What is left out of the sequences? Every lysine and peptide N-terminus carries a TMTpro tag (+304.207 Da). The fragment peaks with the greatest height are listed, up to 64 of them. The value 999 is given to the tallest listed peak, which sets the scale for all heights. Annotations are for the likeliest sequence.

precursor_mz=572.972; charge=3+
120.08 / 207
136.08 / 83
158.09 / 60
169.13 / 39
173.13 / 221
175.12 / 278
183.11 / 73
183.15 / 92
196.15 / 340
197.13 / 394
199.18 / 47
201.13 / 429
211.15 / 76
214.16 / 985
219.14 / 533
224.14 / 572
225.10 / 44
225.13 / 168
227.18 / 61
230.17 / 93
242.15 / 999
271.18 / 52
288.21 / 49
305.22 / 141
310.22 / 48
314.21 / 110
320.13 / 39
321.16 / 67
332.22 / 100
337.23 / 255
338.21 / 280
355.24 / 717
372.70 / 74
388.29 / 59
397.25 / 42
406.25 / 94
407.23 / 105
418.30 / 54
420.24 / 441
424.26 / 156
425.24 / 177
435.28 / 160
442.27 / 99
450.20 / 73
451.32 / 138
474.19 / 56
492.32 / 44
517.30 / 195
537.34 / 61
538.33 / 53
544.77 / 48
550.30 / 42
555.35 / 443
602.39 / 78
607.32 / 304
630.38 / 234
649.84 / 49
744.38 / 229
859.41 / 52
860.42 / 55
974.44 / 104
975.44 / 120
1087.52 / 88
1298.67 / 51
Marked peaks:
  175.12 y1
  288.21 y2
  435.28 y3
  550.30 y4
  607.32 y5
  744.38 y6
  372.70 y6^2+
  859.41 y7
  974.44 y8
  1087.52 y9
  420.24 b1
  517.30 b2
  630.38 b3
  158.09 y1-NH3
  271.18 y2-NH3
  602.39 a3
  320.13 int. GDF
  120.08 immonium F
  305.22 cleaved tag
  860.42 y7 M+1
  975.44 y8 M+1
Suggested sequence: DPLLDDHGDFIR [firm]
Modified residues: only the fixed ones | Calculated monoisotopic mass: 1715.8803 Da | Share of listed intensity explained: 26% | Cleavages seen: 11 of 11 | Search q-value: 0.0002 | Protein match: Unconventional myosin-VI (Myo6, Q64331) | Taxon: Mus musculus | Precursor neutral mass: 1715.894 Da | Stretches of unproven order: none

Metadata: The analysed material came from Mus musculus. The sample: run type: fraction series; material: cerebellum; fraction: 42. The digest was prepared with trypsin. Acquisition: HCD on Orbitrap Exploris 480.